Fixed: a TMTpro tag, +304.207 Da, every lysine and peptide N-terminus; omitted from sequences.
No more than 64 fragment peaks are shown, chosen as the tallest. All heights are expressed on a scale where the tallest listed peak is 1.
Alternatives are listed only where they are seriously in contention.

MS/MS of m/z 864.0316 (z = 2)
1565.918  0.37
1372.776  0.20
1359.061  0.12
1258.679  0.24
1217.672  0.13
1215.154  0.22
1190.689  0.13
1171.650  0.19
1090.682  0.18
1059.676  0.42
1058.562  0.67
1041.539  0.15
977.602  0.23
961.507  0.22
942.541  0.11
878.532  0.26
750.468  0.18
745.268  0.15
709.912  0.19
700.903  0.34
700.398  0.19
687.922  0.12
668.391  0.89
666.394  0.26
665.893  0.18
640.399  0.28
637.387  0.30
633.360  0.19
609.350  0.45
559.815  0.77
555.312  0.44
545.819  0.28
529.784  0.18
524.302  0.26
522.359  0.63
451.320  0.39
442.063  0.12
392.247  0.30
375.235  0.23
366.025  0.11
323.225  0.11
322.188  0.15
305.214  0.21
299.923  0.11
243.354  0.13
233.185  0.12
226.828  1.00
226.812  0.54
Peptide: SYLPLVIDAK
Estimated confidence: 0.99
Chemical formula: C69[13C]14H137N13[15N]4O21
Calculated monoisotopic mass: 1726.0526 Da
Explained intensity: 35%
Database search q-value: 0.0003
Source protein: EF-hand domain-containing protein (Bd2414, Q6MKH7)
Location: 462-471
Organism: Bdellovibrio bacteriovorus
Stretches of unproven order: P4-L5
Ion assignments: 451.320: y1, 522.359: y2, 637.387: y3, 750.468: y4, 1059.676: y7, 392.247: b1, 555.312: b2, 668.391: b3, 878.532: b5, 977.602: b6, 1090.682: b7, 640.399: a3, 305.214: tag ion

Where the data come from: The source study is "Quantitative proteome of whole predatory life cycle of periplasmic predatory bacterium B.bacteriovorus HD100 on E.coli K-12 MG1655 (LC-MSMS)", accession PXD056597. The sample comes from Bdellovibrio bacteriovorus HD100. Sample details: strain: HD100 and K-12 MG1655; material: cell pellet; genotype: wild type; medium: Ca/HEPES buffer. Protein digestion was performed with trypsin. Mass spectrometer used: Orbitrap Fusion Lumos.